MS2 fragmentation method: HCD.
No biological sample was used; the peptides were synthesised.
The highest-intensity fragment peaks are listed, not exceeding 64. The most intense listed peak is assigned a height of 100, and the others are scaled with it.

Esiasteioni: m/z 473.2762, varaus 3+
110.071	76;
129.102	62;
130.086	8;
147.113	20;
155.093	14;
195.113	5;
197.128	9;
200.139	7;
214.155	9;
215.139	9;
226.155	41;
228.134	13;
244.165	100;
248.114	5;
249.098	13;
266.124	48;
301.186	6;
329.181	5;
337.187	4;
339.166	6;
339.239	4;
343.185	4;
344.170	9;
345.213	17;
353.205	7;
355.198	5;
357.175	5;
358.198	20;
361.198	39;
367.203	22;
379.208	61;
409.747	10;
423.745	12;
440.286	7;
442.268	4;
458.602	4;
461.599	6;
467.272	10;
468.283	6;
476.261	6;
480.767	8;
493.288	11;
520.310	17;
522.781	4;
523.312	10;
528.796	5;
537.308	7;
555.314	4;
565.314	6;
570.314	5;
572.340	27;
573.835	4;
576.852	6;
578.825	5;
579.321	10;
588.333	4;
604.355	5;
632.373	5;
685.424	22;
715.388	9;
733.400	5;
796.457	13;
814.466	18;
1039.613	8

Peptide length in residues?
Its length is 12 residues.

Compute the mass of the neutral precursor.
(m/z − 1.00728) × 3 = 1416.807 Da.

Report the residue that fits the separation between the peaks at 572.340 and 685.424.
A residue mass of 113.084, that of leucine or isoleucine (L/I), matches the observed gap of 113.084.

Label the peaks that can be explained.
110.071 is Imm-H, 129.102 is y(1)-H2O, 130.086 is y(1)-NH3, 147.113 is y(1), 197.128 is internal LT-H2O, 200.139 is internal IN-CO, 215.139 is internal LT, 226.155 is y(2)-H2O, 228.134 is internal IN, 244.165 is y(2), 248.114 is b(2)-H2O, 249.098 is b(2)-NH3, 266.124 is b(2), 329.181 is internal NLT, 337.187 is internal PKE-H2O, 339.166 is internal EIN-H2O, 339.239 is internal LPK, 345.213 is y(3), 355.198 is internal PKE, 357.175 is internal EIN, 358.198 is b(6)-H2O²⁺, 361.198 is b(3)-H2O, 367.203 is b(6)²⁺, 379.208 is b(3), 423.745 is b(7)²⁺, 440.286 is y(4)-H2O, 442.268 is internal INLT, 467.272 is precursor-H2O³⁺, 468.283 is internal LPKE, 476.261 is b(4), 480.767 is b(8)²⁺, 520.310 is y(9)²⁺, 528.796 is b(9)-NH3²⁺, 537.308 is b(9)²⁺, 555.314 is y(5)-NH3, 572.340 is y(5), 576.852 is y(10)²⁺, 578.825 is b(10)-H2O²⁺, 579.321 is b(10)-NH3²⁺, 604.355 is b(5), 632.373 is y(11)-NH3²⁺, 685.424 is y(6), 715.388 is b(6)-H2O, 733.400 is b(6), 796.457 is y(7)-H2O, 814.466 is y(7), 1039.613 is y(9)

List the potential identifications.
  HQLPKEINLTPK (prob. 99%)